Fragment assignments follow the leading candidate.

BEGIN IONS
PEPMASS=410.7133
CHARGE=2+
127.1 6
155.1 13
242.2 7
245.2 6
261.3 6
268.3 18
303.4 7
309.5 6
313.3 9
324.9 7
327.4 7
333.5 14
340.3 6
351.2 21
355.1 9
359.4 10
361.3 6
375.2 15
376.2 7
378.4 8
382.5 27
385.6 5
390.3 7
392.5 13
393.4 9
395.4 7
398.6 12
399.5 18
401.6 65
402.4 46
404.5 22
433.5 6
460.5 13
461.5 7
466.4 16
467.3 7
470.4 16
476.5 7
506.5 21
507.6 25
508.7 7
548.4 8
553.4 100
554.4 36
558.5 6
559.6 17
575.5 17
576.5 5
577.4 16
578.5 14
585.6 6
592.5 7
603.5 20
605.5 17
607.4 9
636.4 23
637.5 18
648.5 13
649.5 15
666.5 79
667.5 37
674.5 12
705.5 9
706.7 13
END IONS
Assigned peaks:
351.2 → y(3) +FGK
466.4 → y(4) +D
553.4 → y(5) +S
666.5 → y(6) +L
382.5 → y(7) 2+ +P
155.1 → b(2) +GP
268.3 → b(3) +L
470.4 → b(5) +SD
674.5 → b(7) +FG
327.4 → a(4)
401.6 → parent-H2O 2+
467.3 → y(4) isotope
554.4 → y(5) isotope
667.5 → y(6) isotope
Suggested sequence: GPLSDFGK
ID confidence: confident
Mods: none; Calculated monoisotopic mass: 819.4127 Da; Precursor mass error: -0.8 ppm; Share of listed intensity explained: 44%; Backbone bonds with an ion: 6 of 7; Observed mass: 819.412 Da; Stretches of unproven order: F6-G7

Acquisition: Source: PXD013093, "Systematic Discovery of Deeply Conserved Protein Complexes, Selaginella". Biological source: Selaginella moellendorffii. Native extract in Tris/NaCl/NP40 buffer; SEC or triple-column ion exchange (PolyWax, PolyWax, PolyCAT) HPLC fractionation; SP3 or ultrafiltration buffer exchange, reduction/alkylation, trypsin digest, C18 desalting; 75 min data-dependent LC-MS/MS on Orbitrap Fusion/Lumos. The sample: run type: fraction series; material: green tissue; extract: native protein extract, size exclusion chromatography; fraction: SEC fraction 23. Protease used: trypsin. Analysis was carried out on Orbitrap Fusion Lumos. Low-resolution MS/MS; allow 0.5 m/z on fragment masses.